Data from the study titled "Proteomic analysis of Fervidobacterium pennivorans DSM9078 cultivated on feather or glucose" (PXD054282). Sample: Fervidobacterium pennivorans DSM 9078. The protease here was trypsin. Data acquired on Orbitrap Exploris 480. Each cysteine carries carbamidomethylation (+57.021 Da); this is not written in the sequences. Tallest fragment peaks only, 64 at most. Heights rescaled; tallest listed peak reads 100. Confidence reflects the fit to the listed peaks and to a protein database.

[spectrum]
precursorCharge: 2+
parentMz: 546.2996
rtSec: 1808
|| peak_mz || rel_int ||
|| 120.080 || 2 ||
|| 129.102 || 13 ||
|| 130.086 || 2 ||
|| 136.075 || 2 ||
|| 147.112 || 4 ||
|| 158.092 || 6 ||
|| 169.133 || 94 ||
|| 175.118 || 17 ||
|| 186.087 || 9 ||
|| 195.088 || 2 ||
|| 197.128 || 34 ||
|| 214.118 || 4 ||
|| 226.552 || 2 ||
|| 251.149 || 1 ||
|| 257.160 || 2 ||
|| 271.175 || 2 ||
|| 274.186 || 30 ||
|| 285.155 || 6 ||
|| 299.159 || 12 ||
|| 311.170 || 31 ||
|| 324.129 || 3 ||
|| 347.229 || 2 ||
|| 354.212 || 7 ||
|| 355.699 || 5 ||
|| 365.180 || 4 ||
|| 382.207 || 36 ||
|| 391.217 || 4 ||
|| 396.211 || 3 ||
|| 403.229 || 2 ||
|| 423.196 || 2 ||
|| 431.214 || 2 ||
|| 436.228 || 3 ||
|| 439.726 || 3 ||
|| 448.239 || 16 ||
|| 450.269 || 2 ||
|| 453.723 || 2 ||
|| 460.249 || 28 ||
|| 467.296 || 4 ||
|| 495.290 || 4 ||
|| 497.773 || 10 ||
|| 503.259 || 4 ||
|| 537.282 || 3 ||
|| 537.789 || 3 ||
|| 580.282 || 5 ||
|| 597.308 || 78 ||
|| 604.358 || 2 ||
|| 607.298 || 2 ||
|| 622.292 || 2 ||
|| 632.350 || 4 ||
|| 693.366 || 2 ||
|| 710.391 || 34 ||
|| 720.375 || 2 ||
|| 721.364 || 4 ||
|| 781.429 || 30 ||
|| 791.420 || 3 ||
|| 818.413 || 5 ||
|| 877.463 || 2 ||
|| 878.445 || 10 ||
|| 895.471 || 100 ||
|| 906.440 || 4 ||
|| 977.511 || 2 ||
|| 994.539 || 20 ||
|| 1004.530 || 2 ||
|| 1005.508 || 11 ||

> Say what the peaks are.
[(158.09, "y1-NH3"), (169.13, "a2"), (175.12, "y1"), (186.09, "int. NA"), (195.09, "int. HG"), (197.13, "b2"), (214.12, "int. VN"), (251.15, "int. IH"), (257.16, "y2-NH3"), (274.19, "y2"), (285.16, "int. VNA"), (299.16, "y5++"), (311.17, "b3"), (324.13, "int. HGE"), (354.21, "a4"), (355.70, "y6++"), (365.18, "b4-NH3"), (382.21, "b4"), (391.22, "y7++"), (403.23, "y3"), (423.20, "int. HGEV"), (436.23, "int. NAIH"), (439.73, "y8-NH3++"), (448.24, "y8++"), (460.25, "y4"), (467.30, "a5"), (495.29, "b5"), (497.77, "y9++"), (537.79, "parent-NH3++"), (580.28, "y5-NH3"), (597.31, "y5"), (604.36, "a6"), (632.35, "b6"), (693.37, "y6-NH3"), (710.39, "y6"), (781.43, "y7"), (818.41, "b8"), (877.46, "y8-H2O"), (878.45, "y8-NH3"), (895.47, "y8"), (977.51, "y9-NH3"), (994.54, "y9")]

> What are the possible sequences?
PVNAIHGEVR - almost certain

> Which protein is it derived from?
NADH:ubiquinone oxidoreductase, NADH-binding (51 kD) subunit (Ferpe_1118, H9UCH6), residues 562 to 571.

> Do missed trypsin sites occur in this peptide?
No, none.

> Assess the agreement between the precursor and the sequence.
Calculation gives m/z 546.3014, hence an error of -3.4 ppm.